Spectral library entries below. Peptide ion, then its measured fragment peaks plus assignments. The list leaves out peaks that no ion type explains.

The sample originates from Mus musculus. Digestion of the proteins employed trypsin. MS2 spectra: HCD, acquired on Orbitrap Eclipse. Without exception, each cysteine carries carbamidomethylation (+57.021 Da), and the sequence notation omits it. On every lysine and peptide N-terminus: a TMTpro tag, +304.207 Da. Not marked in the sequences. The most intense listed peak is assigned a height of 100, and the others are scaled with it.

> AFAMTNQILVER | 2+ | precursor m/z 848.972
[
    m_z:112.087 height:9 ann:imm R-17
    m_z:120.081 height:19 ann:imm F
    m_z:158.092 height:23 ann:y1-17
    m_z:175.119 height:100 ann:y1
    m_z:287.135 height:15 ann:y2-17
    m_z:304.132 height:10 ann:int AMT
    m_z:304.162 height:16 ann:y2
    m_z:305.214 height:29 ann:intact tag
    m_z:329.128 height:10 ann:int MTN-18
    m_z:344.156 height:32 ann:int TNQ
    m_z:347.138 height:9 ann:int MTN
    m_z:348.257 height:26 ann:a1
    m_z:356.192 height:15 ann:int NQI
    m_z:376.251 height:45 ann:b1
    m_z:403.229 height:14 ann:y3
    m_z:457.241 height:12 ann:int TNQI
    m_z:475.197 height:13 ann:int MTNQ
    m_z:495.325 height:13 ann:a2
    m_z:516.314 height:11 ann:y4
    m_z:523.320 height:43 ann:b2
    m_z:594.357 height:75 ann:b3
    m_z:697.404 height:8 ann:a4
    m_z:725.397 height:31 ann:b4
    m_z:740.430 height:11 ann:y6-17
    m_z:808.433 height:10 ann:b5-18
    m_z:826.445 height:10 ann:b5
    m_z:940.488 height:7 ann:b6
    m_z:1321.687 height:8 ann:y11
]
Match probability: 0.99

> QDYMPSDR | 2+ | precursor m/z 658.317
[
    m_z:112.087 height:4 ann:imm R-17
    m_z:136.076 height:9 ann:imm Y
    m_z:157.097 height:3 ann:int PS-28
    m_z:158.092 height:12 ann:y1-17
    m_z:175.119 height:100 ann:y1
    m_z:185.092 height:5 ann:int PS
    m_z:251.103 height:3 ann:int DY-28
    m_z:273.119 height:8 ann:y2-17
    m_z:279.098 height:3 ann:int DY
    m_z:290.146 height:3 ann:y2
    m_z:300.119 height:9 ann:int PSD
    m_z:305.214 height:6 ann:intact tag
    m_z:360.151 height:7 ann:y3-17
    m_z:405.277 height:4 ann:a1
    m_z:433.273 height:11 ann:b1
    m_z:457.204 height:43 ann:y4-17
    m_z:474.230 height:35 ann:y4
    m_z:548.299 height:51 ann:b2
    m_z:588.244 height:7 ann:y5-17
    m_z:605.270 height:11 ann:y5
    m_z:683.367 height:9 ann:a3
    m_z:711.362 height:37 ann:b3
    m_z:750.322 height:5 ann:y6-18
    m_z:768.333 height:99 ann:y6
    m_z:814.407 height:10 ann:a4
    m_z:842.402 height:21 ann:b4
    m_z:866.335 height:4 ann:y7-17
    m_z:883.360 height:14 ann:y7
]
Match probability: 0.99

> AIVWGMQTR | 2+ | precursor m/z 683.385
[
    m_z:158.092 height:33 ann:y1-17
    m_z:175.118 height:100 ann:y1
    m_z:259.139 height:19 ann:y2-17
    m_z:305.214 height:84 ann:intact tag
    m_z:348.256 height:18 ann:a1
    m_z:376.251 height:86 ann:b1
    m_z:387.197 height:24 ann:y3-17
    m_z:489.334 height:61 ann:b2
    m_z:588.402 height:87 ann:b3
    m_z:592.286 height:31 ann:y5
    m_z:761.338 height:28 ann:y6-17
    m_z:778.365 height:45 ann:y6
    m_z:831.502 height:63 ann:b5
    m_z:877.433 height:38 ann:y7
    m_z:962.544 height:20 ann:b6
    m_z:990.516 height:50 ann:y8
]
Match probability: 0.99

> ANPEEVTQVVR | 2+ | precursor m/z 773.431
[
    m_z:175.119 height:64 ann:y1
    m_z:305.214 height:100 ann:intact tag
    m_z:376.251 height:50 ann:b1
    m_z:490.294 height:59 ann:b2
    m_z:602.360 height:17 ann:y5
    m_z:701.428 height:39 ann:y6
    m_z:830.473 height:36 ann:y7
    m_z:845.434 height:22 ann:b5
    m_z:1056.567 height:63 ann:y9
    m_z:1153.583 height:24 ann:y10-17
]
Match probability: 0.99

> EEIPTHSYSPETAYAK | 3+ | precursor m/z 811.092
[
    m_z:110.071 height:87 ann:imm H
    m_z:136.076 height:8 ann:imm Y
    m_z:199.107 height:9 ann:int PT
    m_z:207.087 height:8 ann:int HS-18
    m_z:225.098 height:11 ann:int HS
    m_z:227.102 height:10 ann:int PE
    m_z:305.214 height:17 ann:intact tag
    m_z:310.140 height:9 ann:int PET-18
    m_z:328.150 height:9 ann:int PET
    m_z:406.261 height:9 ann:a1
    m_z:423.198 height:7 ann:int PTHS
    m_z:434.257 height:25 ann:b1
    m_z:451.319 height:48 ann:y1
    m_z:497.268 height:12 ann:b6-18^2
    m_z:506.274 height:15 ann:b6^2
    m_z:522.356 height:35 ann:y2
    m_z:535.302 height:10 ann:a2
    m_z:540.785 height:31 ann:b7-18^2
    m_z:549.790 height:28 ann:b7^2
    m_z:563.298 height:82 ann:b2
    m_z:622.316 height:10 ann:b8-18^2
    m_z:648.387 height:21 ann:a3
    m_z:665.832 height:14 ann:b9-18^2
    m_z:673.292 height:6 ann:int PTHSYS
    m_z:674.836 height:5 ann:b9^2
    m_z:676.382 height:100 ann:b3
    m_z:685.419 height:27 ann:y3
    m_z:756.455 height:13 ann:y4
    m_z:773.434 height:10 ann:b4
    m_z:846.487 height:7 ann:a5
    m_z:856.471 height:24 ann:b5-18
    m_z:857.502 height:9 ann:y5
    m_z:874.482 height:46 ann:b5
    m_z:1083.598 height:17 ann:y7
    m_z:1170.626 height:5 ann:y8
]
Match probability: 0.99

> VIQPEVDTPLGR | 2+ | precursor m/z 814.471
[
    m_z:158.092 height:6 ann:y1-17
    m_z:175.119 height:22 ann:y1
    m_z:232.140 height:5 ann:y2
    m_z:305.214 height:33 ann:intact tag
    m_z:376.288 height:37 ann:a1
    m_z:404.283 height:72 ann:b1
    m_z:425.251 height:15 ann:y4-17
    m_z:441.198 height:11 ann:int PEVD
    m_z:442.277 height:25 ann:y4
    m_z:517.367 height:31 ann:b2
    m_z:525.314 height:5 ann:y5-18
    m_z:543.325 height:100 ann:y5
    m_z:645.425 height:31 ann:b3
    m_z:757.419 height:9 ann:y7
    m_z:983.515 height:14 ann:y9
    m_z:1085.613 height:5 ann:b7
    m_z:1086.618 height:6 ann:b7 M+1
    m_z:1094.557 height:6 ann:y10-17
    m_z:1224.656 height:7 ann:y11
]
Match probability: 0.99